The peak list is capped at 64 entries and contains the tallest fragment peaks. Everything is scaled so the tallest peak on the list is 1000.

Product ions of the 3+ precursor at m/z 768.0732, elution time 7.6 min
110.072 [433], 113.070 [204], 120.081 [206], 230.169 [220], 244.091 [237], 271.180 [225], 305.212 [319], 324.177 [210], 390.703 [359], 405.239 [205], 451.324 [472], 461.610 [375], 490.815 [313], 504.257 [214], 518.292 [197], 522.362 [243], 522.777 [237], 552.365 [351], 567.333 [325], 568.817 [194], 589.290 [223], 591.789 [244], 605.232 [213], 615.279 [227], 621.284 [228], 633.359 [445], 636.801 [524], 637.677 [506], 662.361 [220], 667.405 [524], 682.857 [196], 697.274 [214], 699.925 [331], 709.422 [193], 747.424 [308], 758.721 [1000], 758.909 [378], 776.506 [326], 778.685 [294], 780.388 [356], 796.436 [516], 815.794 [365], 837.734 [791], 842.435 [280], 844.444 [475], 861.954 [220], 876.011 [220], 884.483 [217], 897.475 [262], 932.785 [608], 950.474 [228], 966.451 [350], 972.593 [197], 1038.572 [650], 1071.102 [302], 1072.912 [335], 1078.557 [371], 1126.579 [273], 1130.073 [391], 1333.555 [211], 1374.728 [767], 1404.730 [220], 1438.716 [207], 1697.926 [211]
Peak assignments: 451.324 (y1), 552.365 (y2), 667.405 (y3), 796.436 (y4), 633.359 (b4), 780.388 (b5), 1078.557 (b9)
First choice: (+304.21)-GDVGM(+15.99)AGVAIDTVEDTK(+304.21), probability 0.90
Monoisotopic mass: 2301.2019 Da
Precursor mass error: -1.8 ppm
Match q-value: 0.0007
Observed mass: 2301.198 Da

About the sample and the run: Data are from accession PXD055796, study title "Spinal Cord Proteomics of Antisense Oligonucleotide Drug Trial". Organism: Homo sapiens. Recorded for this sample: run type: fraction series; material: spinal cord tissue; extract: high-pH reversed-phase peptide fraction; fraction: 58. Protease for the digest: trypsin. For these measurements the instrument was Orbitrap Astral and fragmentation was done by HCD.